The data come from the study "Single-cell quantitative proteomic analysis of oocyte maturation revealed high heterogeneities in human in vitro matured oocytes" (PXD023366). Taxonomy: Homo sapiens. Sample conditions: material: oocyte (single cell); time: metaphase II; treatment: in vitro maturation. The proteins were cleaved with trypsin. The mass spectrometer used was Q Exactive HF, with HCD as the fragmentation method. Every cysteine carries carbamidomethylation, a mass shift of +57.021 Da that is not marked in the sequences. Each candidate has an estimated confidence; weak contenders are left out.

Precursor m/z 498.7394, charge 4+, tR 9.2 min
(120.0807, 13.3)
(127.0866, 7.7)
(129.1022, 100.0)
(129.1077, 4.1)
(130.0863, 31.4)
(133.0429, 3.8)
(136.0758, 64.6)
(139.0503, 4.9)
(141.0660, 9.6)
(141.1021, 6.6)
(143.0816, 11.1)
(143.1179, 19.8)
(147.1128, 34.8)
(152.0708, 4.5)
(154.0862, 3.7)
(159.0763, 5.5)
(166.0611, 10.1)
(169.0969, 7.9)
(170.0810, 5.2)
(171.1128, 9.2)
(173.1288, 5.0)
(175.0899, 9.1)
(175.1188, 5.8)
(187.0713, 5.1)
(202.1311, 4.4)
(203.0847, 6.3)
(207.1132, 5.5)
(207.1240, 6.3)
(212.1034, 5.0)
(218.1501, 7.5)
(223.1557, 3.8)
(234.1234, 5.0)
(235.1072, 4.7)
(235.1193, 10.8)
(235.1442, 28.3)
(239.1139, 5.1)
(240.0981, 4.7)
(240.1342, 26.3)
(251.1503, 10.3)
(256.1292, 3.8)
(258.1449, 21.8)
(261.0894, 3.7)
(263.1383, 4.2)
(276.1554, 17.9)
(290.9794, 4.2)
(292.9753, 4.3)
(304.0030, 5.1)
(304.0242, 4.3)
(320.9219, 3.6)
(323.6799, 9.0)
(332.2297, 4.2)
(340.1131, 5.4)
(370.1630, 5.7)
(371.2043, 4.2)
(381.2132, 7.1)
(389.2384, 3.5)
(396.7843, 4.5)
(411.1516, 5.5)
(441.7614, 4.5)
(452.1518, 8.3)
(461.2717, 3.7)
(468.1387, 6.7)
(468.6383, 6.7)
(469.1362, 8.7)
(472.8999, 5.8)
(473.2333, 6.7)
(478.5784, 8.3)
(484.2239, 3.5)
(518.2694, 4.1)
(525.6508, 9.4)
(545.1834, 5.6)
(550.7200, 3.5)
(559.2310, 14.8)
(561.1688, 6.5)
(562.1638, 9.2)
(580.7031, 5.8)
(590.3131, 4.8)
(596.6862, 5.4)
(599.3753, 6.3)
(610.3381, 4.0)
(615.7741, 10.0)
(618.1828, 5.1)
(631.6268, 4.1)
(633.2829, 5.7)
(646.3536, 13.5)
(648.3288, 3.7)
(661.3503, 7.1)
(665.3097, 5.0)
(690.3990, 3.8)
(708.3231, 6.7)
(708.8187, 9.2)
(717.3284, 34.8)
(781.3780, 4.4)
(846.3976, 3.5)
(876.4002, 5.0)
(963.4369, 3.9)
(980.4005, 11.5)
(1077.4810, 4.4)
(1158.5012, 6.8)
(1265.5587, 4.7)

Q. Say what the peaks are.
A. 147.1128 y1, 276.1554 y2, 646.3536 y5, 323.6799 y5++, 876.4002 y7, 963.4369 y8, 1077.4810 y9, 1265.5587 y11, 633.2829 y11++, 717.3284 y13++, 781.3780 y14++, 631.6268 y17+++, 171.1128 b2, 129.1022 y1-H2O, 130.0863 y1-NH3, 258.1449 y2-H2O, 708.3231 y13-H2O++, 708.8187 y13-NH3++, 143.1179 a2, 256.1292 PAS internal, 371.2043 DVR internal

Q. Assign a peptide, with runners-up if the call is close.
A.
- VAMEKPASTNSDDVRDEK, probability 0.99

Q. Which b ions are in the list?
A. b2.

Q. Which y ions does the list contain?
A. y1, y2, y5, y7, y8, y9, y11, y13, y14 and y17.

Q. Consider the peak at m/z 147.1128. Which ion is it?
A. The m/z 147.1128 peak is y1, meaning the last residue (K), charge 1+.